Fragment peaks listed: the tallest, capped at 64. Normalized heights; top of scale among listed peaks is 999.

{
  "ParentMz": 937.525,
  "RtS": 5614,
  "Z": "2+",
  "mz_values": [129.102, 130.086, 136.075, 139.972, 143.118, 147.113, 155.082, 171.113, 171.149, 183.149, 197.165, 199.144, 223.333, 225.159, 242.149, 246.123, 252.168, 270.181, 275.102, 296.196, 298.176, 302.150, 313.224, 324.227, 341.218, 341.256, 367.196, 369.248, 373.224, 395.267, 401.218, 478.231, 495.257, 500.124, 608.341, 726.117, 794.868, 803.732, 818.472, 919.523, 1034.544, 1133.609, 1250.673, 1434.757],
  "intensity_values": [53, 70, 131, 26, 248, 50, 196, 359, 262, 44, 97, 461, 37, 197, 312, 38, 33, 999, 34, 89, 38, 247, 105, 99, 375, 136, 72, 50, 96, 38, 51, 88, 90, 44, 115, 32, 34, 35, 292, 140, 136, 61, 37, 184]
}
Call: VVAVAPGFVDTPIIQGYK
Assignment confidence: 99%
Modifications: none | Share of listed intensity explained: 84% | Bond coverage: 12 of 17 | Protein: Short chain dehydrogenase family protein (BG04_28, A0A0B6AXK1) | Neutral mass: 1873.035 Da | Order taken from the database: P6-F8, P12-I13, G16-Y17
Explained peaks:
147.11	y1
367.20	y3
495.26	y4
608.34	y5
818.47	y7
919.52	y8
1034.54	y9
1133.61	y10
1434.76	y13
199.14	b2
270.18	b3
369.25	b4
129.10	y1-H2O
130.09	y1-NH3
478.23	y4-NH3
252.17	b3-H2O
171.15	a2
341.26	a4
143.12	internal VA-CO
155.08	internal PG
171.11	internal VA
242.15	internal IQ
302.15	internal PGF
324.23	internal PII
341.22	internal VAVA
401.22	internal PGFV
136.08	Imm-Y

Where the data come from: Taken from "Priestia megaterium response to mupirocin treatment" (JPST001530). Sample from Priestia megaterium NBRC 15308 = ATCC 14581. Recorded for this sample: strain: NBRC 15308 (ATCC 14581). Proteolysis was carried out with trypsin. MS used: Q Exactive.